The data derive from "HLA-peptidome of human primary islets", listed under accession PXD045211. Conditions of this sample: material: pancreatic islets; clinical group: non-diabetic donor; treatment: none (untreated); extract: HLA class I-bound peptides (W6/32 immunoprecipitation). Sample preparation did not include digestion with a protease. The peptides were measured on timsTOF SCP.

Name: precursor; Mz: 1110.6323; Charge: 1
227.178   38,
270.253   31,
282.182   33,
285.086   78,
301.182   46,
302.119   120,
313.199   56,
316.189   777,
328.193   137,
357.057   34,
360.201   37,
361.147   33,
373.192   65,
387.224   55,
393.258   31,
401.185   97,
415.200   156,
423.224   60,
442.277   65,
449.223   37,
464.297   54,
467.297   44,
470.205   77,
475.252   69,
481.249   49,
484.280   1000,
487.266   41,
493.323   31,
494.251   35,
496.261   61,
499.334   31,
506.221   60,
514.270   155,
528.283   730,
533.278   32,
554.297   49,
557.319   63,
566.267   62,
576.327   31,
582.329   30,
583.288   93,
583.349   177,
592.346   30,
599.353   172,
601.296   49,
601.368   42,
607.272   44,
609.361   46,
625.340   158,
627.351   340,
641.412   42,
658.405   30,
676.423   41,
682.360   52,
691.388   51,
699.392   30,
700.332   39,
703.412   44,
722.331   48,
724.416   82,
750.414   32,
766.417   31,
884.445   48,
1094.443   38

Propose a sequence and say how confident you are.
{"LLWDVPAPSL": 0.99}

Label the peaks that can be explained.
227.178 b2 | 302.119 internal-WD | 316.189 y3 | 387.224 y4 | 401.185 internal-WDV | 415.200 internal-LWD | 484.280 y5 | 514.270 internal-LWDV | 528.283 b4 | 583.349 y6 | 599.353 a5 | 609.361 b5-H2O | 627.351 b5 | 724.416 b6 | 884.445 y8